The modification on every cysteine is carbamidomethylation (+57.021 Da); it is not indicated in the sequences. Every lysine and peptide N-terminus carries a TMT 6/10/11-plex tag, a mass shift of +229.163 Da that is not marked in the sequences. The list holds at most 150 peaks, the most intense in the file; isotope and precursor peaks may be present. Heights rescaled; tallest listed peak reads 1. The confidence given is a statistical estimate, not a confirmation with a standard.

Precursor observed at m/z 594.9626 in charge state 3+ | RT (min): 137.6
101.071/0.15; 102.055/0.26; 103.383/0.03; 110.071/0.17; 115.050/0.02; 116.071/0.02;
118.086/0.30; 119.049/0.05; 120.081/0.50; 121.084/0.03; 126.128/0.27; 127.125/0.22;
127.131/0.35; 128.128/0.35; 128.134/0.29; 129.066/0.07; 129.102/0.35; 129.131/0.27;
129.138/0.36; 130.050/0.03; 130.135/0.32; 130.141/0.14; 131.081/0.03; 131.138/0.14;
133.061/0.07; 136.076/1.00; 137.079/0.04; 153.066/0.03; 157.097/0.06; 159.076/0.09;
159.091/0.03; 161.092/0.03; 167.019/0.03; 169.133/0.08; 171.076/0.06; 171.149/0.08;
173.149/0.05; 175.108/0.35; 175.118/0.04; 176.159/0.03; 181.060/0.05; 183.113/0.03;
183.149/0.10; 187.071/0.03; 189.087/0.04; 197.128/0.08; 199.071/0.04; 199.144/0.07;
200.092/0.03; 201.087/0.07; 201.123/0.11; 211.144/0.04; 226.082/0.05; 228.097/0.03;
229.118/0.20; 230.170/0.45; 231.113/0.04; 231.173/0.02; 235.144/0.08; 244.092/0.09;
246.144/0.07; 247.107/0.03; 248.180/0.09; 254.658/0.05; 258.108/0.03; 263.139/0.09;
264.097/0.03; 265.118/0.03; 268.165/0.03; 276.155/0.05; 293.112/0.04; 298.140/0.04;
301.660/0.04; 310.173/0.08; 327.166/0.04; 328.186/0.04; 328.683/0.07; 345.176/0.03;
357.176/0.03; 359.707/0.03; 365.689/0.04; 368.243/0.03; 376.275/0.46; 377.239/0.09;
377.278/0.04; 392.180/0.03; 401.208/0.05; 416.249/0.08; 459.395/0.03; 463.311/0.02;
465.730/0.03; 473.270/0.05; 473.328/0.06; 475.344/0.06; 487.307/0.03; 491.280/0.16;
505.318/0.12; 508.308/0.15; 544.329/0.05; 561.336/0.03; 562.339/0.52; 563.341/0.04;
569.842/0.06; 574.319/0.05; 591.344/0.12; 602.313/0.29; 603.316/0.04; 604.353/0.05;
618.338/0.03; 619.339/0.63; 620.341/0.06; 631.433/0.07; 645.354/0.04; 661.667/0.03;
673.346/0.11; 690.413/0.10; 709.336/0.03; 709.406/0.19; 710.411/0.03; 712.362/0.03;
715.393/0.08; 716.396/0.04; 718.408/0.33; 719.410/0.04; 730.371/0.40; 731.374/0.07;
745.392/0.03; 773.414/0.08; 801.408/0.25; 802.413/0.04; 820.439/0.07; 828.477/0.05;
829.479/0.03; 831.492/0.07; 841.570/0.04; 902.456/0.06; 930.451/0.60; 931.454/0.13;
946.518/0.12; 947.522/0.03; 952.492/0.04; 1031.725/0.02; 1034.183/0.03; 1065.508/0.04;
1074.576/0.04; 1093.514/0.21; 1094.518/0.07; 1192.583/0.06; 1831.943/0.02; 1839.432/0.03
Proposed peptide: WGEAGAEYVVESTGV
Estimated confidence: 99%
Mods: only the fixed ones | Formula: C77[13C]4H120N17[15N]O27 | Calculated monoisotopic mass: 1781.8675 Da | Precursor mass error: -0.8 ppm | Explained intensity: 49% | Bonds covered: 12 of 14 | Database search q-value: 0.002 | Neutral mass: 1781.866 Da | Peptide ends: one end was not made by the enzyme | Residues the ladder does not order: V10-S12
Peak assignments:
mz,ion
102.055,imm(E)
118.086,y1
126.128,tag reporter
127.125,tag reporter
127.131,tag reporter
128.128,tag reporter
128.134,tag reporter
129.131,tag reporter
129.138,tag reporter
130.135,tag reporter
130.141,tag reporter
131.138,tag reporter
136.076,imm(Y)
137.079,imm(Y) iso1
157.097,y2-H2O
159.091,imm(W)
175.108,y2
230.170,whole tag
231.173,whole tag iso1
258.108,int(GEA)
276.155,y3
310.173,int(VVE-H2O)
328.186,int(VVE)
345.176,y4-H2O
392.180,int(EYV)
416.249,b1
473.270,b2
574.319,a3
602.313,b3
603.316,b3 iso1
645.354,a4
673.346,b4
712.362,b5-H2O
730.371,b5
731.374,b5 iso1
773.414,a6
801.408,b6
802.413,b6 iso1
902.456,a7
930.451,b7
931.454,b7 iso1
1093.514,b8
1094.518,b8 iso1
1192.583,b9

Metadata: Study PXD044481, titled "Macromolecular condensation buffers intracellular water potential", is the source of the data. The sample was sourced from Mus musculus. The sample was digested using trypsin. Fragment spectra were generated by HCD and measured on Q Exactive.